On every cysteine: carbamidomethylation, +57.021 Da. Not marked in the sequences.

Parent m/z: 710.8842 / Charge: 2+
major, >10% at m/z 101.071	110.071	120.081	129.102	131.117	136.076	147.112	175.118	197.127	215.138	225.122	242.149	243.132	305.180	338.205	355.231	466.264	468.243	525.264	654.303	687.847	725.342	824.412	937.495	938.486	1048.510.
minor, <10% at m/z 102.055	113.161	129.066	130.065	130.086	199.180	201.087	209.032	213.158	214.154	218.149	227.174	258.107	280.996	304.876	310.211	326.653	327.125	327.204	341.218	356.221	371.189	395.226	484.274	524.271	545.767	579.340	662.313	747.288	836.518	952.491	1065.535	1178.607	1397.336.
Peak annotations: 147.11 -> y1, 218.15 -> y2, 305.18 -> y3, 468.24 -> y4, 525.26 -> y5, 654.30 -> y6, 725.34 -> y7, 824.41 -> y8, 937.50 -> y9, 243.13 -> b2, 484.27 -> b4, 129.10 -> y1-H2O, 130.09 -> y1-NH3, 524.27 -> y10-H2O(2+), 225.12 -> b2-H2O, 338.21 -> b3-H2O, 466.26 -> b4-H2O, 102.06 -> a1, 215.14 -> a2, 199.18 -> IL-CO internal, 201.09 -> AE internal, 213.16 -> LV internal, 214.15 -> LQ-CO internal, 227.17 -> IL internal, 242.15 -> LQ internal, 258.11 -> AEG internal, 341.22 -> QLV internal, 355.23 -> ILQ internal, 101.07 -> immonium Q, 136.08 -> immonium Y
Peptide candidates:
- EILQLVAEGYSAK [99%]
Modified residues: none
Mass error: -5.0 ppm
Explained intensity: 75%
Backbone bonds with an ion: 10 of 12
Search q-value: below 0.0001
Organism: Nitrospira moscoviensis
Precursor neutral mass: 1419.754 Da
Residues the ladder does not order: E1-I2, L3-Q4

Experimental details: Sample origin: Nitrospira moscoviensis. Recorded for this sample: run type: fraction series; strain: M-1; genome: NZ_CP011801.1; material: cells; medium: NOB mineral salts medium with nitrite; setting: membrane bioreactor, steady state; extract: soluble protein fraction, high pH reversed-phase fractionated; fraction: high pH fraction 8. For digestion, trypsin was used. Measurements were performed with Q Exactive as the instrument.